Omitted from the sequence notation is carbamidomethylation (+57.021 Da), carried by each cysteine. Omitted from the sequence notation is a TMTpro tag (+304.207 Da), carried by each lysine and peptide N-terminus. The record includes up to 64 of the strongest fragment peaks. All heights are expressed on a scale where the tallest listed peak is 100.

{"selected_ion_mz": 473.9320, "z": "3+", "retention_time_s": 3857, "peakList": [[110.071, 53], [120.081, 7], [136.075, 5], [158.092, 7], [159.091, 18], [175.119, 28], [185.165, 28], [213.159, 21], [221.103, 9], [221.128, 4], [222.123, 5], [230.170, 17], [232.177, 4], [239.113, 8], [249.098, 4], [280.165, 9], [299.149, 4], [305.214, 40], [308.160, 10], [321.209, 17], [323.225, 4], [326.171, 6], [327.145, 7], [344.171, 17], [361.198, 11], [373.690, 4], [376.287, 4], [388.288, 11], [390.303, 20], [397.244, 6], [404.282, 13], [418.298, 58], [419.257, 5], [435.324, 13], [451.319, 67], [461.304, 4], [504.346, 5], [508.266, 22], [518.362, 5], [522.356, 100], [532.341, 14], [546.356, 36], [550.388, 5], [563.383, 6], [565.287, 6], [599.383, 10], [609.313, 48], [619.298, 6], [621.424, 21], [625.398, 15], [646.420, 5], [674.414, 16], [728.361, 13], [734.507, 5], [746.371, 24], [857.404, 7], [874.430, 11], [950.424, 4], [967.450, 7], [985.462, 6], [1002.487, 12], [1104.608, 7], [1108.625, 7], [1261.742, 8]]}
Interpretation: LQQHTFWR (confident, 99%)
Intensity explained: 49%
Backbone bonds with an ion: 7 of 7
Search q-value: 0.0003
Protein match: HEAT repeat-containing protein 1 (Heatr1, G3X9B1)
Location: 1626-1633
Taxon: Mus musculus
Precursor neutral mass: 1418.774 Da
What each peak is: H immonium at 110.071 | F immonium at 120.081 | y1-NH3 at 158.092 | W immonium at 159.091 | y1 at 175.119 | internal-HT-H2O at 221.103 | internal-HT at 239.113 | whole tag at 305.214 | y2-NH3 at 344.171 | y2 at 361.198 | y5++ at 373.690 | a1 at 390.303 | b1 at 418.298 | y3 at 508.266 | a2 at 518.362 | b2 at 546.356 | y4 at 609.313 | a3 at 646.420 | b3 at 674.414 | y5-H2O at 728.361 | y5 at 746.371 | y6-NH3 at 857.404 | y6 at 874.430 | y7-NH3 at 985.462 | y7 at 1002.487

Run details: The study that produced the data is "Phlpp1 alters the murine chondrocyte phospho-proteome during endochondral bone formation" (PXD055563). Sample: Mus musculus. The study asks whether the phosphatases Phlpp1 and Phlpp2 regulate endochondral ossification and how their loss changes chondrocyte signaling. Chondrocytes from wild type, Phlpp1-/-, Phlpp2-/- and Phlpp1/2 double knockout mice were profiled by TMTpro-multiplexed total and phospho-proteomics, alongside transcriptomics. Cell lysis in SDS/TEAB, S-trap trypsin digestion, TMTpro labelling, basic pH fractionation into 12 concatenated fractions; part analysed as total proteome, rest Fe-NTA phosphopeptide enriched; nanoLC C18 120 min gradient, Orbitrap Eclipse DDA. Recorded for this sample: material: chondrocytes; extract: total protein (unenriched); fraction: 01. Digestion enzyme: trypsin.